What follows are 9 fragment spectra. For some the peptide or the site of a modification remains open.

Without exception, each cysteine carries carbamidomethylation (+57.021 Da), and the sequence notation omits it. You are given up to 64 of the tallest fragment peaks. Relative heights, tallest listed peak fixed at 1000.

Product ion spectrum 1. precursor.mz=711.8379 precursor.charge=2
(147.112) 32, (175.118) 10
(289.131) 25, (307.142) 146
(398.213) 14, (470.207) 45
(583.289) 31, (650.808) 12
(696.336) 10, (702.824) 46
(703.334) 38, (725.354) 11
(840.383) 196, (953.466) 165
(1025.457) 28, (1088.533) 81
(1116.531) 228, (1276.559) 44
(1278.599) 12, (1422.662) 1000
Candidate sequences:
1. GSPRPTEDLYCK: firm, 99%
Molecular formula: C60H95N17O21S
Precursor error: +0.2 ppm
Marked peaks:
ion	m/z
y(1)+	147.11
y(2)-H2O+	289.13
y(2)+	307.14
b(4)+	398.21
y(3)+	470.21
y(4)+	583.29
precursor-H2O++	702.82
b(7)+	725.35
b(8)+	840.38
b(9)+	953.47
y(8)+	1025.46
a(10)+	1088.53
b(10)+	1116.53
b(11)+	1276.56
y(10)+	1278.60
precursor+	1422.66

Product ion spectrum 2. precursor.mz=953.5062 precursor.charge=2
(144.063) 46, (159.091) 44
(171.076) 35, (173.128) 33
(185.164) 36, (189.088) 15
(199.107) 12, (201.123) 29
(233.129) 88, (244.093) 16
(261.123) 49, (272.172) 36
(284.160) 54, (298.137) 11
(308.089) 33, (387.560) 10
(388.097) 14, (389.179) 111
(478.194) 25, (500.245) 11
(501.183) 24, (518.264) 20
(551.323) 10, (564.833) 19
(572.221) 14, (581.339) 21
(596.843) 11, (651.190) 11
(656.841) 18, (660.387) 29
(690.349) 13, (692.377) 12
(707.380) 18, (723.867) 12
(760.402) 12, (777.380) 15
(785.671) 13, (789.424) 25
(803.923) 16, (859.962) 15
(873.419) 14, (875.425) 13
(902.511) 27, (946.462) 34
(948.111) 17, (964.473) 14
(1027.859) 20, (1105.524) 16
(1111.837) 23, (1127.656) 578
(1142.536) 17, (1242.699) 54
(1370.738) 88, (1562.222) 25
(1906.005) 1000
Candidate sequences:
1. TSLSFQDPKLELQFPR: firm, 99%
Molecular formula: C87H136N22O26
Precursor error: -0.9 ppm
Marked peaks:
ion	m/z
b(2)-H2O+	171.08
b(2)+	189.09
y(2)+	272.17
b(3)-H2O+	284.16
int SFQD	478.19
b(5)-H2O+	518.26
y(5)+	660.39
y(6)+	789.42
y(7)+	902.51
y(9)+	1127.66
y(10)+	1242.70
y(11)+	1370.74
precursor+	1906.01

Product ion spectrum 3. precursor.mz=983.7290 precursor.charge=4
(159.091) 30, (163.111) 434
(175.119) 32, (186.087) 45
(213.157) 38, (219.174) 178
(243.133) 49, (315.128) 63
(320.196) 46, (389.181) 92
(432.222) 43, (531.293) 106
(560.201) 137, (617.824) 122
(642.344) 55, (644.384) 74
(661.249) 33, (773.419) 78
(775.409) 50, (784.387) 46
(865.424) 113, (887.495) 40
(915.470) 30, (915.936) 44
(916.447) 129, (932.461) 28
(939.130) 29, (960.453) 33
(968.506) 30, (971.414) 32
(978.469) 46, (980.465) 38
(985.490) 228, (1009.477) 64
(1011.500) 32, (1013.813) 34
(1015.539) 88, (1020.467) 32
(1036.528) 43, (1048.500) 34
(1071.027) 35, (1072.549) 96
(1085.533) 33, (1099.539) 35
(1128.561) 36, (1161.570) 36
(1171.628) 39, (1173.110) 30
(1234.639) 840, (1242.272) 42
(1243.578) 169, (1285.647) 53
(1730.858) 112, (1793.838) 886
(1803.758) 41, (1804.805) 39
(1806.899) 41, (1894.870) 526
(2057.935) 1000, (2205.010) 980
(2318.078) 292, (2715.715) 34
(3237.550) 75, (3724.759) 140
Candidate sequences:
1. VFQGVLELEGVEGQELFYTPEM(ox)ADPKSELFGETAR: good, 90%
Molecular formula: C176H267N41O59S
Precursor error: -0.1 ppm
Marked peaks:
ion	m/z
y(1)+	175.12
int QG	186.09
int VL	213.16
int LE	243.13
int EGQ	315.13
b(4)+	432.22
b(5)+	531.29
int PEM(ox)AD	560.20
y(11)++	617.82
b(6)+	644.38
b(7)+	773.42
y(7)-H2O+	775.41
y(14)++	784.39
y(9)+	1009.48
b(9)+	1015.54
y(18)-H2O++	1020.47
b(10)+	1072.55
b(11)+	1171.63
y(11)+	1234.64
y(16)+	1793.84
y(17)+	1894.87
y(18)+	2057.94
y(19)+	2205.01
y(20)+	2318.08

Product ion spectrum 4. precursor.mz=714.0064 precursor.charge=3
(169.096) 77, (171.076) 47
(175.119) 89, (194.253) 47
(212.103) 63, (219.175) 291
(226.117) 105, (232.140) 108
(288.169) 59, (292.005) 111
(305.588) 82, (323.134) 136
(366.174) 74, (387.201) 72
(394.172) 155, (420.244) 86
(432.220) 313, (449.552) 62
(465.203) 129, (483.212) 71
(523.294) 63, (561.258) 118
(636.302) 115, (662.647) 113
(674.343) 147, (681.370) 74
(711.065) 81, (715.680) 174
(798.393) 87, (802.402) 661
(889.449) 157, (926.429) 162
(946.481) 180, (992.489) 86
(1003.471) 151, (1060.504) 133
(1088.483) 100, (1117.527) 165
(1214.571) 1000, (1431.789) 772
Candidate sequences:
1. EGPGAAPAFAGPGGGGSGALEAEGR: firm, 99%
Molecular formula: C90H138N28O33
Precursor error: -0.3 ppm
Marked peaks:
ion	m/z
int AP	169.10
y(1)+	175.12
int GPG	212.10
int PGA	226.12
y(2)+	232.14
b(4)-H2O+	323.13
int APAF	387.20
b(5)-H2O+	394.17
y(4)+	432.22
b(6)-H2O+	465.20
b(6)+	483.21
y(5)+	561.26
y(15)++	636.30
y(6)+	674.34
b(9)+	798.39
y(8)+	802.40
y(9)+	889.45
b(11)+	926.43
y(11)+	1003.47
y(12)+	1060.50
y(13)+	1117.53
y(14)+	1214.57

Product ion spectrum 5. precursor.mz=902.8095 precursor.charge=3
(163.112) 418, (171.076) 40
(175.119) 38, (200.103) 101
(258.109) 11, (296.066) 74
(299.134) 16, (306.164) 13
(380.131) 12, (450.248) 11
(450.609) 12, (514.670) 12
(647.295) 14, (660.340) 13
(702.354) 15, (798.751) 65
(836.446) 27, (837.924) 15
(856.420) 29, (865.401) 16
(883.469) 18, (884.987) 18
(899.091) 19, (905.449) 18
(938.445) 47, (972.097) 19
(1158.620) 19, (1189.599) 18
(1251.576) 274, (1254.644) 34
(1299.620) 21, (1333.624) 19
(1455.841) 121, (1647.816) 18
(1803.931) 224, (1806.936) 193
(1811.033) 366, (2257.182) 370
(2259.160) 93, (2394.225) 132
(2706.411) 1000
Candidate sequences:
1. AQIHGGILRLPAVEPTDQAQYLCR: good, 90%
Molecular formula: C118H192N36O35S
Precursor error: -0.2 ppm
Marked peaks:
ion	m/z
y(1)+	175.12
b(2)+	200.10
b(4)+	450.25
b(7)-NH3+	660.34
y(21)+++	798.75
y(22)+++	836.45
b(17)++	884.99
y(7)+	938.45
y(10)+	1251.58
b(14)+	1455.84
y(20)+	2257.18
b(21)+	2259.16
y(21)+	2394.23
precursor+	2706.41

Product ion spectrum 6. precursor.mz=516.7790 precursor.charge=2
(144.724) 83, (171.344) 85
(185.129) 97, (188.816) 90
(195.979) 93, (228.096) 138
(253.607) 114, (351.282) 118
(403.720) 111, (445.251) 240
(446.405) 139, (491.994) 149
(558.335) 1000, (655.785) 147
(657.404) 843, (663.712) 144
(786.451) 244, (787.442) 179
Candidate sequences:
1. VM(ox)EVVGGAVR: good, 90%
2. SSAEVIAQAR picked at isotope +1: speculative, 5%
Another sequence also explains some of the peaks.
Molecular formula: C43H77N13O14S
Precursor error: +0.1 ppm
Marked peaks (best match):
ion	m/z
y(6)+	558.34
y(7)+	657.40
y(8)+	786.45

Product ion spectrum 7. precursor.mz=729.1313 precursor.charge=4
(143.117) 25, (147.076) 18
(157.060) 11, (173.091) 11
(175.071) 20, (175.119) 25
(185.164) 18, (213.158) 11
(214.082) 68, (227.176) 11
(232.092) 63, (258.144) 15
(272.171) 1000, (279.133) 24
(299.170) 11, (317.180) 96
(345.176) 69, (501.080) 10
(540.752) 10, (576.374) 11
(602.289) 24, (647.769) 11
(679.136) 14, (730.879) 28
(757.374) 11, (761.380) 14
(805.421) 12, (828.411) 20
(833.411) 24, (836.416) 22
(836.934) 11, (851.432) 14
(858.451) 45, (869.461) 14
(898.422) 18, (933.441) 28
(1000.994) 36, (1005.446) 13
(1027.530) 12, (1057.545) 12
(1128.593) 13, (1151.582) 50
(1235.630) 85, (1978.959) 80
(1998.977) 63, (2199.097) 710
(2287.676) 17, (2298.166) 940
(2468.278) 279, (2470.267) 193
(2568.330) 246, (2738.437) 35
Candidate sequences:
1. SSGIVSLGVGDRNIDRTELQTITNDPR: good, 90%
Molecular formula: C120H205N39O45
Precursor error: +0.3 ppm
Marked peaks:
ion	m/z
a(2)+	147.08
b(2)-H2O+	157.06
b(2)+	175.07
y(1)+	175.12
int IV-CO	185.16
int IV	213.16
b(3)-H2O+	214.08
b(3)+	232.09
int SGI	258.14
y(2)+	272.17
a(4)+	317.18
b(4)+	345.18
y(5)+	602.29
y(20)+++	757.37
b(16)-NH3++	805.42
y(9)+	1057.55
b(12)+	1128.59
y(22)++	1235.63
b(21)+	2199.10
y(22)+	2470.27

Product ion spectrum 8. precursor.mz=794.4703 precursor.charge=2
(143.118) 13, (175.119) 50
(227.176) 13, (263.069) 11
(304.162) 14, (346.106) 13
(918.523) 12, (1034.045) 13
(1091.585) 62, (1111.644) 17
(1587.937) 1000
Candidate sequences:
1. VAQLAGLPAPLRPER: tentative, 60%
Marked peaks:
ion	m/z
a(2)+	143.12
y(1)+	175.12
y(2)+	304.16
b(10)+	918.52
precursor+	1587.94

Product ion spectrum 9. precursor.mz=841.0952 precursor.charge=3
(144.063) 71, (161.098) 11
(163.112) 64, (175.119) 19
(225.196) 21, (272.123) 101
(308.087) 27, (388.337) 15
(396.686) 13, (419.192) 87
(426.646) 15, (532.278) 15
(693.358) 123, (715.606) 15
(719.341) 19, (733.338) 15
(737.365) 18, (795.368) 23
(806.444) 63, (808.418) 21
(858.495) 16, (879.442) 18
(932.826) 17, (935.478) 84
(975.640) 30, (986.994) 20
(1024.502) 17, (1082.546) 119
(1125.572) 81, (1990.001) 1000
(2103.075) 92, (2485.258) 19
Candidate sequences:
1. GDVFIPRQPSNDLFEIFEIER: good, 90%
Molecular formula: C115H173N29O35
Precursor error: -0.4 ppm
Marked peaks:
ion	m/z
y(1)+	175.12
b(3)+	272.12
b(4)+	419.19
b(5)+	532.28
y(5)+	693.36
y(6)+	806.44
y(7)+	935.48
y(16)-NH3++	986.99
y(8)+	1082.55
y(18)++	1125.57
y(16)+	1990.00
y(17)+	2103.08

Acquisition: The biological source of the sample is Homo sapiens. Digestion enzyme: trypsin. Recorded on Q Exactive.